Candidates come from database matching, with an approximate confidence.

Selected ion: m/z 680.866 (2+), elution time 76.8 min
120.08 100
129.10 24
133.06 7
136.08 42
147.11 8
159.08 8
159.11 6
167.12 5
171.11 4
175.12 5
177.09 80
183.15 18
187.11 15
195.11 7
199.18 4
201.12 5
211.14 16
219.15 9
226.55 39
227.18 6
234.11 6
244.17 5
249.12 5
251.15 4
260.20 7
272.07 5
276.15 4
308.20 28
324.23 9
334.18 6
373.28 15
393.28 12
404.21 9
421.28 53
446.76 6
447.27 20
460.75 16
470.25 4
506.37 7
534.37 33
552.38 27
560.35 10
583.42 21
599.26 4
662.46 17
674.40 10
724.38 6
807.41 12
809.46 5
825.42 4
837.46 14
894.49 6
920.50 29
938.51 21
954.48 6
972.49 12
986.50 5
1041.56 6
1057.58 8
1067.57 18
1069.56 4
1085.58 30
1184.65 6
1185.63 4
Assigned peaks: 177.09: y2+; 276.15: y3+; 211.14: b2+; 447.27: b4+; 560.35: b5+; 674.40: b6+; 837.46: b7+; 938.51: b8+; 1085.58: b9+; 1184.65: b10+; 159.08: y2-H2O+; 920.50: b8-H2O+; 460.75: b8-H2O++; 1067.57: b9-H2O+; 183.15: a2+; 1057.58: a9+; 159.11: internal VS-CO; 187.11: internal VS; 249.12: internal TF; 251.15: internal HI; 334.18: internal PVH; 724.38: internal PVHINY; 120.08: imm F; 136.08: imm Y
Suggested sequence: LPVHINYTFVSA
Est. probability: 0.99
Lower-ranked matches: -
PTMs: none; Monoisotopic mass: 1359.7187 Da; Matched intensity: 52%; Bonds covered: 8 of 11; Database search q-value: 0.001; Taxon: Fervidobacterium pennivorans

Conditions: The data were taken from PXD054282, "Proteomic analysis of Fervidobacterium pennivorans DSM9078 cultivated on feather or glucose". The sample is from Fervidobacterium pennivorans DSM 9078. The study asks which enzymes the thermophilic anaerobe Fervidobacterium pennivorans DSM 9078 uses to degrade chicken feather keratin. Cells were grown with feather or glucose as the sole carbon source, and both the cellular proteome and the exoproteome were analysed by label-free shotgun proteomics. The sample: strain: DSM 9078; genome: CP003260. Proteolytic enzyme: trypsin. Instrument | Orbitrap Exploris 480.